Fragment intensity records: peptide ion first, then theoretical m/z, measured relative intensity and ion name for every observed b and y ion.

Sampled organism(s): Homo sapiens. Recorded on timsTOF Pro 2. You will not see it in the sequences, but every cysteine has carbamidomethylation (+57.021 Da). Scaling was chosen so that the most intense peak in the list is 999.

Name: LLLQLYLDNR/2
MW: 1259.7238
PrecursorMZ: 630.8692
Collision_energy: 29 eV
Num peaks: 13
227.18 634 b2
289.16 186 y2
340.26 415 b3
404.19 666 y3
468.32 412 b4
517.27 473 y4
581.40 383 b5
680.34 999 y5
744.47 405 b6
793.42 612 y6
857.55 358 b7
921.48 297 y7
1034.56 462 y8

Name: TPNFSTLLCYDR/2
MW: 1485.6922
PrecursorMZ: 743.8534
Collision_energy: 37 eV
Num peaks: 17
290.15 277 y2
313.15 625 b3
453.21 485 y3
460.22 413 b4
547.25 238 b5
613.24 706 y4
648.30 280 b6
726.32 836 y5
761.38 189 b7
839.41 999 y6
874.47 85 b8
940.46 820 y7
1027.49 625 y8
1034.50 124 b9
1174.56 247 y9
1288.60 293 y10
1312.59 244 b11

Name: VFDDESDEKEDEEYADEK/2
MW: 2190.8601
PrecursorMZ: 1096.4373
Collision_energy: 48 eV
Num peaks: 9
391.18 596 y3
462.22 193 y4
625.28 999 y5
883.37 570 y7
998.39 754 y8
1127.44 666 y9
1255.53 482 y10
1309.51 596 b11
1499.60 298 y12